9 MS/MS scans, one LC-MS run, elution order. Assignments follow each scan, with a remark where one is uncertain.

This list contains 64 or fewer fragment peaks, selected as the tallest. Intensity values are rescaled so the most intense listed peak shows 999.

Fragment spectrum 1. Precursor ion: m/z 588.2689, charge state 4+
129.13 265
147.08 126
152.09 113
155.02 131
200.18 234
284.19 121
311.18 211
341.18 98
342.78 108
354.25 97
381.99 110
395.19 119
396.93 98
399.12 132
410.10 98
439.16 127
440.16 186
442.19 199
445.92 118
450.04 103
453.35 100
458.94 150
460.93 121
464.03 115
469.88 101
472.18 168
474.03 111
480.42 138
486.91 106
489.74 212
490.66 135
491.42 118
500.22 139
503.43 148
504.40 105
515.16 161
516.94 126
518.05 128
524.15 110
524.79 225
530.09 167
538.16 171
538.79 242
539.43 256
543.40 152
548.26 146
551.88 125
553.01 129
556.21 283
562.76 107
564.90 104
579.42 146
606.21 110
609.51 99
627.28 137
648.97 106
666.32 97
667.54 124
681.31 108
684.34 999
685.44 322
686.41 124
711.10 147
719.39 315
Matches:
#1 QAQELEKNESS(ph)DNIGANTGHK	0.65
#2 QAQELEKNES(ph)SDNIGANTGHK	0.30
Too few site-determining ions to place the modification firmly.
Identified fragments for the leading candidate:
129.13 265 n/a
147.08 126 y1
152.09 113 n/a
155.02 131 n/a
200.18 234 b2
284.19 121 y2
311.18 211 n/a
341.18 98 y3
342.78 108 n/a
354.25 97 n/a
381.99 110 n/a
395.19 119 n/a
396.93 98 n/a
399.12 132 n/a
410.10 98 n/a
439.16 127 n/a
440.16 186 n/a
442.19 199 y4
445.92 118 n/a
450.04 103 n/a
453.35 100 n/a
458.94 150 n/a
460.93 121 n/a
464.03 115 n/a
469.88 101 n/a
472.18 168 n/a
474.03 111 n/a
480.42 138 n/a
486.91 106 n/a
489.74 212 n/a
490.66 135 n/a
491.42 118 n/a
500.22 139 n/a
503.43 148 n/a
504.40 105 n/a
515.16 161 n/a
516.94 126 n/a
518.05 128 n/a
524.15 110 n/a
524.79 225 n/a
530.09 167 n/a
538.16 171 n/a
538.79 242 n/a
539.43 256 n/a
543.40 152 n/a
548.26 146 n/a
551.88 125 n/a
553.01 129 n/a
556.21 283 y5
562.76 107 n/a
564.90 104 n/a
579.42 146 b10(2+)
606.21 110 n/a
609.51 99 n/a
627.28 137 y6
648.97 106 n/a
666.32 97 n/a
667.54 124 n/a
681.31 108 b6-18
684.34 999 y7
685.44 322 y7+i
686.41 124 n/a
711.10 147 n/a
719.39 315 n/a

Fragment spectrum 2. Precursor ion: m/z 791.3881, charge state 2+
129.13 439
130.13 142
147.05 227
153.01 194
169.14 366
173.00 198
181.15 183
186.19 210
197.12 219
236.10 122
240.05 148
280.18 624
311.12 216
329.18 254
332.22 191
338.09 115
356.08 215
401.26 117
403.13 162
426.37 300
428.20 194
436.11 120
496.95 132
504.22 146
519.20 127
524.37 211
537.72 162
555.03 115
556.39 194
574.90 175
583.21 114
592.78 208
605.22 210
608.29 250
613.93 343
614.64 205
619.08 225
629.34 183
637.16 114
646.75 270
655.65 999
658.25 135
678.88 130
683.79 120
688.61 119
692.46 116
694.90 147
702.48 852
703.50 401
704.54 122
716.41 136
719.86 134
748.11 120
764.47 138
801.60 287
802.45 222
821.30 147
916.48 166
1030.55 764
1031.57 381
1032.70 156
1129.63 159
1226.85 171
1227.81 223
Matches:
#1 SST(ph)PVNDVPTTAGKK	0.75
#2 S(ph)STPVNDVPTTAGKK	0.15
#3 SS(ph)TPVNDVPTTAGKK	0.10
Too few site-determining ions to place the modification firmly.
Identified fragments for the leading candidate:
129.13 439 y1-18
130.13 142 n/a
147.05 227 y1 or a2
153.01 194 n/a
169.14 366 n/a
173.00 198 n/a
181.15 183 n/a
186.19 210 n/a
197.12 219 n/a
236.10 122 n/a
240.05 148 n/a
280.18 624 n/a
311.12 216 n/a
329.18 254 n/a
332.22 191 y3
338.09 115 b3-18
356.08 215 b3
401.26 117 y8(2+)
403.13 162 y4
426.37 300 n/a
428.20 194 n/a
436.11 120 n/a
496.95 132 n/a
504.22 146 y5
519.20 127 n/a
524.37 211 n/a
537.72 162 n/a
555.03 115 n/a
556.39 194 n/a
574.90 175 n/a
583.21 114 n/a
592.78 208 n/a
605.22 210 y6
608.29 250 n/a
613.93 343 y12(2+)
614.64 205 n/a
619.08 225 n/a
629.34 183 n/a
637.16 114 n/a
646.75 270 n/a
655.65 999 y13-98(2+)
658.25 135 n/a
678.88 130 n/a
683.79 120 n/a
688.61 119 n/a
692.46 116 n/a
694.90 147 n/a
702.48 852 y7
703.50 401 y7+i
704.54 122 n/a
716.41 136 n/a
719.86 134 n/a
748.11 120 y14(2+)
764.47 138 n/a
801.60 287 y8
802.45 222 n/a
821.30 147 n/a
916.48 166 y9
1030.55 764 y10
1031.57 381 y10+i
1032.70 156 n/a
1129.63 159 y11
1226.85 171 y12
1227.81 223 n/a

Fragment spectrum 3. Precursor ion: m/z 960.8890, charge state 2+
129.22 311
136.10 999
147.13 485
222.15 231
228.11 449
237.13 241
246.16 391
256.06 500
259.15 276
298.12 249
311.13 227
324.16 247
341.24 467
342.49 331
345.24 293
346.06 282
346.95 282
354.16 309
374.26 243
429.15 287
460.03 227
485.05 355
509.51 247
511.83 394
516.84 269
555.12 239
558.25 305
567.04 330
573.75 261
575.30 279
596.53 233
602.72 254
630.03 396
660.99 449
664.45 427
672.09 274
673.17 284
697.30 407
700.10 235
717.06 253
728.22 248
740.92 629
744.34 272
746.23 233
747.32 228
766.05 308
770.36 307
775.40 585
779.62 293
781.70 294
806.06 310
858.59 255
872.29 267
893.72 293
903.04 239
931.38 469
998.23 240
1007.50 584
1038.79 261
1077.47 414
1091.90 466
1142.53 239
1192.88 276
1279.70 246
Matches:
#1 S(ph)GESSNSDAMGKDDDVVK	0.50
#2 SGES(ph)SNSDAMGKDDDVVK	0.35
#3 SGESS(ph)NSDAMGKDDDVVK	0.10
Too few site-determining ions to place the modification firmly.
Identified fragments for the leading candidate:
129.22 311 y1-18
136.10 999 n/a
147.13 485 y1
222.15 231 n/a
228.11 449 y2-18
237.13 241 n/a
246.16 391 y2
256.06 500 b3-98
259.15 276 n/a
298.12 249 n/a
311.13 227 n/a
324.16 247 n/a
341.24 467 n/a
342.49 331 n/a
345.24 293 y3
346.06 282 n/a
346.95 282 n/a
354.16 309 b3
374.26 243 n/a
429.15 287 n/a
460.03 227 y4
485.05 355 n/a
509.51 247 n/a
511.83 394 n/a
516.84 269 n/a
555.12 239 n/a
558.25 305 n/a
567.04 330 n/a
573.75 261 n/a
575.30 279 y5
596.53 233 n/a
602.72 254 n/a
630.03 396 n/a
660.99 449 n/a
664.45 427 n/a
672.09 274 n/a
673.17 284 n/a
697.30 407 y13(2+)
700.10 235 n/a
717.06 253 n/a
728.22 248 n/a
740.92 629 y14(2+)
744.34 272 n/a
746.23 233 b8-98
747.32 228 n/a
766.05 308 n/a
770.36 307 n/a
775.40 585 n/a
779.62 293 n/a
781.70 294 n/a
806.06 310 n/a
858.59 255 n/a
872.29 267 n/a
893.72 293 n/a
903.04 239 n/a
931.38 469 n/a
998.23 240 n/a
1007.50 584 n/a
1038.79 261 n/a
1077.47 414 y10
1091.90 466 n/a
1142.53 239 n/a
1192.88 276 n/a
1279.70 246 y12

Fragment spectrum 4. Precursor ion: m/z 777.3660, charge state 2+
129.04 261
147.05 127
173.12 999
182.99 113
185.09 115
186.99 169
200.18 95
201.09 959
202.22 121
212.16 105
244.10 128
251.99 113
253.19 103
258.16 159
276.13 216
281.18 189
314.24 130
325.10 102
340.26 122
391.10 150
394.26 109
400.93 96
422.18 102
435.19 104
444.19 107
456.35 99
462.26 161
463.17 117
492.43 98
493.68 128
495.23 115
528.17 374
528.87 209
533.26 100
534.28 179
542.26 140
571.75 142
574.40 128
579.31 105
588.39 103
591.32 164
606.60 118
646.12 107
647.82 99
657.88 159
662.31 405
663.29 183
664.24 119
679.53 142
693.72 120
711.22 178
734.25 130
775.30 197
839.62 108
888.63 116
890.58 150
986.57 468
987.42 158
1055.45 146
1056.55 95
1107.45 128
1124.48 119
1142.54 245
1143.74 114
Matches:
#1 TVISS(ph)PNIAEADEK	0.90
#2 TVIS(ph)SPNIAEADEK	0.05
Too few site-determining ions to place the modification firmly.
Molecular formula: C62H105N16O28P | Theoretical neutral mass: 1552.7022 Da | Share of listed intensity explained: 52%
Identified fragments for the leading candidate:
129.04 261 y1-18
147.05 127 y1
173.12 999 a2
182.99 113 b2-18
185.09 115 n/a
186.99 169 n/a
200.18 95 n/a
201.09 959 b2
202.22 121 n/a
212.16 105 n/a
244.10 128 n/a
251.99 113 n/a
253.19 103 n/a
258.16 159 y2-18
276.13 216 y2
281.18 189 n/a
314.24 130 b3
325.10 102 n/a
340.26 122 n/a
391.10 150 y3
394.26 109 n/a
400.93 96 n/a
422.18 102 n/a
435.19 104 n/a
444.19 107 y4-18
456.35 99 n/a
462.26 161 y4
463.17 117 n/a
492.43 98 n/a
493.68 128 n/a
495.23 115 n/a
528.17 374 y10-98(2+)
528.87 209 n/a
533.26 100 n/a
534.28 179 n/a
542.26 140 n/a
571.75 142 n/a
574.40 128 n/a
579.31 105 n/a
588.39 103 n/a
591.32 164 y5
606.60 118 n/a
646.12 107 n/a
647.82 99 n/a
657.88 159 n/a
662.31 405 y6
663.29 183 y6+i
664.24 119 n/a
679.53 142 n/a
693.72 120 n/a
711.22 178 n/a
734.25 130 n/a
775.30 197 y7
839.62 108 n/a
888.63 116 n/a
890.58 150 n/a
986.57 468 y9
987.42 158 y9+i
1055.45 146 y10-98
1056.55 95 y10-98+i
1107.45 128 n/a
1124.48 119 n/a
1142.54 245 y11-98
1143.74 114 n/a

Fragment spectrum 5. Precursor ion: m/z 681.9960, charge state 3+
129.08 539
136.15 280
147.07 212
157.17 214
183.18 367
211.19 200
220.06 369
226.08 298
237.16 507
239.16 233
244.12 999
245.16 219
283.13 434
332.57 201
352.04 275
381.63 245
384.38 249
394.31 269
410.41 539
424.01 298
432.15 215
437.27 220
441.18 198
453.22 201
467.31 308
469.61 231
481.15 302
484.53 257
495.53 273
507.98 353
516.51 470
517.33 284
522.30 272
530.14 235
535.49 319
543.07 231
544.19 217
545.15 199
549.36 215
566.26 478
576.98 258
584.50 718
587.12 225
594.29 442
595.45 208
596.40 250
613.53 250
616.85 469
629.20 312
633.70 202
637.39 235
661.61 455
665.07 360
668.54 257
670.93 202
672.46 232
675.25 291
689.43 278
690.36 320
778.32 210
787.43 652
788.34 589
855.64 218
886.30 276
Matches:
#1 VHDELPSPGKVPLS(ph)PS(ph)PK	0.99
Molecular formula: C85H140N22O32P2 | Theoretical neutral mass: 2042.9479 Da | Share of listed intensity explained: 31%
Identified fragments:
129.08 539 y1-18
136.15 280 n/a
147.07 212 y1
157.17 214 n/a
183.18 367 n/a
211.19 200 n/a
220.06 369 n/a
226.08 298 n/a
237.16 507 b2
239.16 233 n/a
244.12 999 y2
245.16 219 n/a
283.13 434 n/a
332.57 201 n/a
352.04 275 n/a
381.63 245 n/a
384.38 249 n/a
394.31 269 n/a
410.41 539 n/a
424.01 298 n/a
432.15 215 n/a
437.27 220 n/a
441.18 198 n/a
453.22 201 a4
467.31 308 n/a
469.61 231 n/a
481.15 302 b4
484.53 257 y13(3+)
495.53 273 n/a
507.98 353 n/a
516.51 470 n/a
517.33 284 n/a
522.30 272 n/a
530.14 235 n/a
535.49 319 n/a
543.07 231 n/a
544.19 217 n/a
545.15 199 n/a
549.36 215 n/a
566.26 478 n/a
576.98 258 n/a
584.50 718 n/a
587.12 225 n/a
594.29 442 b5
595.45 208 b5+i
596.40 250 n/a
613.53 250 n/a
616.85 469 n/a
629.20 312 b12(2+)
633.70 202 n/a
637.39 235 n/a
661.61 455 n/a
665.07 360 n/a
668.54 257 n/a
670.93 202 n/a
672.46 232 n/a
675.25 291 y5
689.43 278 n/a
690.36 320 y6-98
778.32 210 b7
787.43 652 y7-98
788.34 589 y6
855.64 218 y16-98(2+)
886.30 276 n/a

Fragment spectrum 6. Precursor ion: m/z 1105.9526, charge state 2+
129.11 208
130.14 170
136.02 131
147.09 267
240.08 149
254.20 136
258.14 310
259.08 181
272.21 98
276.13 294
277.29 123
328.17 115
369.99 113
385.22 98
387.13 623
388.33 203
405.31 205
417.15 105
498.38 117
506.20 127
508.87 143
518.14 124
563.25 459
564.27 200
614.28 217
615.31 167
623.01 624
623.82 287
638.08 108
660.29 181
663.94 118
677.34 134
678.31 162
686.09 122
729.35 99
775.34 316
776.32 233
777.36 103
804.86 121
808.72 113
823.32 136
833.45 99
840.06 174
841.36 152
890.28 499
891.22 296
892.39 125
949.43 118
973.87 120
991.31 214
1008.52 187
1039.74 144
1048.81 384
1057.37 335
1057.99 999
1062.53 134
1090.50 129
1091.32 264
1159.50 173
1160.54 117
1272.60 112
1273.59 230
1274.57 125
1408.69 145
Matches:
#1 RDDLC(cam)DDTVS(ph)IYDGTEEK	0.98
Molecular formula: C86H136N23O41PS | Theoretical neutral mass: 2209.8722 Da | Share of listed intensity explained: 46%
Identified fragments:
129.11 208 a1 or y1-18
130.14 170 n/a
136.02 131 immonium Y
147.09 267 y1
240.08 149 n/a
254.20 136 b2-18
258.14 310 y2-18
259.08 181 n/a
272.21 98 b2
276.13 294 y2
277.29 123 n/a
328.17 115 n/a
369.99 113 n/a
385.22 98 n/a
387.13 623 b3
388.33 203 b3+i
405.31 205 y3
417.15 105 n/a
498.38 117 n/a
506.20 127 y4
508.87 143 n/a
518.14 124 n/a
563.25 459 y5
564.27 200 y5+i
614.28 217 n/a
615.31 167 n/a
623.01 624 n/a
623.82 287 n/a
638.08 108 n/a
660.29 181 b5
663.94 118 n/a
677.34 134 n/a
678.31 162 y6
686.09 122 n/a
729.35 99 n/a
775.34 316 b6
776.32 233 n/a
777.36 103 n/a
804.86 121 n/a
808.72 113 n/a
823.32 136 y7-18
833.45 99 n/a
840.06 174 n/a
841.36 152 y7
890.28 499 b7
891.22 296 b7+i
892.39 125 n/a
949.43 118 n/a
973.87 120 n/a
991.31 214 b8
1008.52 187 n/a
1039.74 144 n/a
1048.81 384 n/a
1057.37 335 prec-98(2+)
1057.99 999 n/a
1062.53 134 n/a
1090.50 129 b9
1091.32 264 n/a
1159.50 173 b10-98
1160.54 117 b10-98+i
1272.60 112 b11-98
1273.59 230 n/a
1274.57 125 n/a
1408.69 145 n/a

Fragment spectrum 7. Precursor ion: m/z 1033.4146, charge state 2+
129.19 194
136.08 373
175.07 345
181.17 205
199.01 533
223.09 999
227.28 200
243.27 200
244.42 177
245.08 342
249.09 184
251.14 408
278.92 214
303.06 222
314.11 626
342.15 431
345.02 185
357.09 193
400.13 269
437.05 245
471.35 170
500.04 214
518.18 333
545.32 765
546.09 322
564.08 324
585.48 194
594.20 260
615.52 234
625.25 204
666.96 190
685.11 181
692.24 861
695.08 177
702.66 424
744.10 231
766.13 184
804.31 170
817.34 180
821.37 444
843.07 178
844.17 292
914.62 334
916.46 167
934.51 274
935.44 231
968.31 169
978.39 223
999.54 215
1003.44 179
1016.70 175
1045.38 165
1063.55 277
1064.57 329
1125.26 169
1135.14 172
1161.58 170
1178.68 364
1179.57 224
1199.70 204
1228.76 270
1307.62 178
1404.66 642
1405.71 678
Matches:
#1 SYDT(ph)DPEDELEFGANQR	0.80
#2 S(ph)YDTDPEDELEFGANQR	0.20
Too few site-determining ions to place the modification firmly.
Identified fragments for the leading candidate:
129.19 194 n/a
136.08 373 immonium Y
175.07 345 y1
181.17 205 n/a
199.01 533 n/a
223.09 999 a2
227.28 200 n/a
243.27 200 n/a
244.42 177 n/a
245.08 342 n/a
249.09 184 n/a
251.14 408 b2
278.92 214 n/a
303.06 222 y2
314.11 626 n/a
342.15 431 n/a
345.02 185 n/a
357.09 193 n/a
400.13 269 y3-17
437.05 245 n/a
471.35 170 y4-17
500.04 214 n/a
518.18 333 n/a
545.32 765 y5
546.09 322 n/a
564.08 324 b5-98
585.48 194 n/a
594.20 260 n/a
615.52 234 n/a
625.25 204 n/a
666.96 190 n/a
685.11 181 n/a
692.24 861 y6
695.08 177 n/a
702.66 424 y12(2+)
744.10 231 n/a
766.13 184 n/a
804.31 170 y7-17
817.34 180 n/a
821.37 444 y7
843.07 178 n/a
844.17 292 n/a
914.62 334 n/a
916.46 167 y8-18
934.51 274 y8
935.44 231 n/a
968.31 169 n/a
978.39 223 n/a
999.54 215 n/a
1003.44 179 b8
1016.70 175 n/a
1045.38 165 n/a
1063.55 277 y9
1064.57 329 n/a
1125.26 169 n/a
1135.14 172 n/a
1161.58 170 y10-17
1178.68 364 y10
1179.57 224 y10+i
1199.70 204 n/a
1228.76 270 n/a
1307.62 178 y11
1404.66 642 y12
1405.71 678 y12+i

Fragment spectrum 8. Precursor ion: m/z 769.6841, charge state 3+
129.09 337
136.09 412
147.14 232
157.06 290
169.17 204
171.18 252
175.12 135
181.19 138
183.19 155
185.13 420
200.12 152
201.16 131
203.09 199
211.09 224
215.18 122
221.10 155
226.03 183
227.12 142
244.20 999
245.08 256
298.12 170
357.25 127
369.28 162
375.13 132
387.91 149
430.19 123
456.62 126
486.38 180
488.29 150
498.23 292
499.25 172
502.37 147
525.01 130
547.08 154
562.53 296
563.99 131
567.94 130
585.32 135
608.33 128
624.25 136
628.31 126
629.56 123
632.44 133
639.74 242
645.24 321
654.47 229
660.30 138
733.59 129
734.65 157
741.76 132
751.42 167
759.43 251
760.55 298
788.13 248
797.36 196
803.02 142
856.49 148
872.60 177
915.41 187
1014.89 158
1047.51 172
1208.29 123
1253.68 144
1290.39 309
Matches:
#1 SDSPLYQTFS(ph)NDINSQSVPK	0.35
#2 SDS(ph)PLYQTFSNDINSQSVPK	0.30
#3 SDSPLYQT(ph)FSNDINSQSVPK	0.20
#4 another sequence or form	0.15
Too few site-determining ions to place the modification firmly.
Identified fragments for the leading candidate:
129.09 337 y1-18
136.09 412 immonium Y
147.14 232 y1
157.06 290 n/a
169.17 204 n/a
171.18 252 n/a
175.12 135 a2
181.19 138 n/a
183.19 155 n/a
185.13 420 n/a
200.12 152 n/a
201.16 131 n/a
203.09 199 b2
211.09 224 n/a
215.18 122 n/a
221.10 155 n/a
226.03 183 n/a
227.12 142 n/a
244.20 999 y2
245.08 256 n/a
298.12 170 n/a
357.25 127 n/a
369.28 162 n/a
375.13 132 n/a
387.91 149 n/a
430.19 123 y4
456.62 126 n/a
486.38 180 n/a
488.29 150 n/a
498.23 292 n/a
499.25 172 n/a
502.37 147 n/a
525.01 130 n/a
547.08 154 n/a
562.53 296 n/a
563.99 131 n/a
567.94 130 n/a
585.32 135 n/a
608.33 128 n/a
624.25 136 n/a
628.31 126 y6-17
629.56 123 n/a
632.44 133 n/a
639.74 242 n/a
645.24 321 y6
654.47 229 n/a
660.30 138 n/a
733.59 129 n/a
734.65 157 n/a
741.76 132 n/a
751.42 167 n/a
759.43 251 y7
760.55 298 n/a
788.13 248 n/a
797.36 196 n/a
803.02 142 n/a
856.49 148 n/a
872.60 177 y8
915.41 187 n/a
1014.89 158 n/a
1047.51 172 n/a
1208.29 123 n/a
1253.68 144 n/a
1290.39 309 n/a

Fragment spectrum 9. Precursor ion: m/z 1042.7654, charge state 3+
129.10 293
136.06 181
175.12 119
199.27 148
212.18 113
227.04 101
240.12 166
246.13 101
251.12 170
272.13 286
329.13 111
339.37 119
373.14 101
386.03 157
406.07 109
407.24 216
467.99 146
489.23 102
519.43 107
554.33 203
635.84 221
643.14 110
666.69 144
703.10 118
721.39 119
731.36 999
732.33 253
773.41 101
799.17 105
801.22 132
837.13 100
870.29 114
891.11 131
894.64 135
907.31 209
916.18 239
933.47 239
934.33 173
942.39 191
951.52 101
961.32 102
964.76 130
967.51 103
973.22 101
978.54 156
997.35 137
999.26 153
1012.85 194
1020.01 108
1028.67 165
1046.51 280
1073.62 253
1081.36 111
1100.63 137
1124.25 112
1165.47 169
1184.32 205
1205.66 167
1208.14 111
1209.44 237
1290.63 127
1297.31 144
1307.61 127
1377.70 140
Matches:
#1 GVDY(ph)QPGGSSGYDADSDTDILSDPEVC(cam)AR	0.80
#2 another sequence or form	0.20
Identified fragments:
129.10 293 a2
136.06 181 immonium Y
175.12 119 y1
199.27 148 n/a
212.18 113 n/a
227.04 101 n/a
240.12 166 n/a
246.13 101 y2
251.12 170 n/a
272.13 286 b3
329.13 111 n/a
339.37 119 n/a
373.14 101 n/a
386.03 157 n/a
406.07 109 y3
407.24 216 n/a
467.99 146 n/a
489.23 102 n/a
519.43 107 n/a
554.33 203 n/a
635.84 221 n/a
643.14 110 b5
666.69 144 n/a
703.10 118 n/a
721.39 119 n/a
731.36 999 y6
732.33 253 y6+i
773.41 101 n/a
799.17 105 n/a
801.22 132 n/a
837.13 100 n/a
870.29 114 n/a
891.11 131 n/a
894.64 135 n/a
907.31 209 n/a
916.18 239 n/a
933.47 239 y8
934.33 173 y8+i
942.39 191 n/a
951.52 101 n/a
961.32 102 n/a
964.76 130 n/a
967.51 103 n/a
973.22 101 n/a
978.54 156 n/a
997.35 137 n/a
999.26 153 n/a
1012.85 194 n/a
1020.01 108 n/a
1028.67 165 n/a
1046.51 280 y9
1073.62 253 n/a
1081.36 111 n/a
1100.63 137 n/a
1124.25 112 n/a
1165.47 169 y22(2+)
1184.32 205 n/a
1205.66 167 n/a
1208.14 111 n/a
1209.44 237 n/a
1290.63 127 n/a
1297.31 144 n/a
1307.61 127 n/a
1377.70 140 n/a

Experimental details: organism=Saccharomyces cerevisiae. Proteins reduced/alkylated (TCEP, iodoacetamide), digested with LysC then trypsin, C18 desalted, phosphopeptides enriched with Ti(IV)-IMAC (flow-through kept for total protein); label-free LC-MS/MS on Orbitrap Fusion Lumos. The protease here was trypsin. What were the spectra measured on? Orbitrap Fusion Lumos. Low-resolution MS/MS; allow 0.5 m/z on fragment masses.